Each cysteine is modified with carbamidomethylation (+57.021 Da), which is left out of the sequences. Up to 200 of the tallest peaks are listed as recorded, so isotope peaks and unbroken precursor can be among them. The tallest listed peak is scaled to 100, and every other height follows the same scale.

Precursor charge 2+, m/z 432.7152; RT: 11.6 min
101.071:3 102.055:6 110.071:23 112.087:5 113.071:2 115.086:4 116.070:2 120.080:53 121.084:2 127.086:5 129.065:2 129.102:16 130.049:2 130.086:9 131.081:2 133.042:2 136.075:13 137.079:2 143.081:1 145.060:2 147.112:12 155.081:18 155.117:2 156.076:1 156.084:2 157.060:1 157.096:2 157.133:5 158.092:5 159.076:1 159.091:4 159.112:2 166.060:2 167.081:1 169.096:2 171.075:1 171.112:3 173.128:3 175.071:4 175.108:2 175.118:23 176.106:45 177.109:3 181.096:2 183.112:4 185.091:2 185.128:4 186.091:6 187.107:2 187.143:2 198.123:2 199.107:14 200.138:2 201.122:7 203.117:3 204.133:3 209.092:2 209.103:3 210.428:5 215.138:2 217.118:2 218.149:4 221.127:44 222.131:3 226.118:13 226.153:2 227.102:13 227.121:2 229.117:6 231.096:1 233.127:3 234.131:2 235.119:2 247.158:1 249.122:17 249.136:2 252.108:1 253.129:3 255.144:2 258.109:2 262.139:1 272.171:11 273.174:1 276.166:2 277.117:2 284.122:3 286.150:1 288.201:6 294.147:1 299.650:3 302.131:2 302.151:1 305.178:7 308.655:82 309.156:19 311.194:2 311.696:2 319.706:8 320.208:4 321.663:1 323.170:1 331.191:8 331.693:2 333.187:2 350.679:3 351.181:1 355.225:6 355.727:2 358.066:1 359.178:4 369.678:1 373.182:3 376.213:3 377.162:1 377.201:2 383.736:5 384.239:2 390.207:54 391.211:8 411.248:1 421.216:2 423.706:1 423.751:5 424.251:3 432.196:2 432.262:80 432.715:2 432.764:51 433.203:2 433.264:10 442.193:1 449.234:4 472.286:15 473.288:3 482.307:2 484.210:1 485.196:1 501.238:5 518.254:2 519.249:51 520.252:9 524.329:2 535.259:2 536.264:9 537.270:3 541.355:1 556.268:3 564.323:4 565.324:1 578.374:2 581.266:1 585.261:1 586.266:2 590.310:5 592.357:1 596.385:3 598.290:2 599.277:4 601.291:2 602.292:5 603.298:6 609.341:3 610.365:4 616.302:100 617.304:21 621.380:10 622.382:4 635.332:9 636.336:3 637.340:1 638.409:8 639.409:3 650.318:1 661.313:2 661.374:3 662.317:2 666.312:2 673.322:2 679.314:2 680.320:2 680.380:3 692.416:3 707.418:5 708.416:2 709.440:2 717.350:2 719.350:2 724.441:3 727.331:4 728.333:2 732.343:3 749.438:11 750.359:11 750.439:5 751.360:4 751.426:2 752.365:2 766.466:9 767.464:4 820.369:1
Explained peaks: imm. E 102.055 | imm. R-NH3 112.087 | imm. F 120.080 | imm. F 13C 121.084 | int GT-CO 131.081 | y(1)-NH3+ 158.092 | int GT 159.076 | int TP-CO 171.112 | y(1)+ 175.118 | int TP-H2O 181.096 | int TP 199.107 | int PE-H2O 209.092 | a(2)+ 221.127 | a(2)+ 13C 222.131 | int PE 227.102 | b(2)+ 249.122 | y(2)+ 276.166 | int PEG 284.122 | y(6)-H2O++ 299.650 | y(6)++ 308.655 | y(6)++ 13C 309.156 | y(3)+ 333.187 | y(7)++ 359.178 | y(4)-NH3+ 373.182 | y(4)+ 390.207 | y(4)+ 13C 391.211 | p-H2O++ 423.706 | p++ 432.715 | int PEGGT 442.193 | y(5)-H2O+ 501.238 | y(5)+ 519.249 | y(5)+ 13C 520.252 | y(6)-H2O+ 598.290 | y(6)-NH3+ 599.277 | y(6)+ 616.302 | y(6)+ 13C 617.304 | y(7)+ 717.350
Candidate: FTPEGGTR
Match probability: 99%
Elemental formula: C37H57N11O13
Intensity explained: 43%
Bond coverage: 7 of 7
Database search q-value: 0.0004
Precursor neutral mass: 863.416 Da
Peptide ends: one end was not made by the enzyme
Residues the ladder does not order: none

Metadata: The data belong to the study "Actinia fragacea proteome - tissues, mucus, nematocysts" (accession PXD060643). Sampled organism(s): Actinia fragacea. Sample details: extract: SDT buffer protein extract, trypsin digest. Proteins were cut into peptides with trypsin. Spectrometer: Q Exactive HF.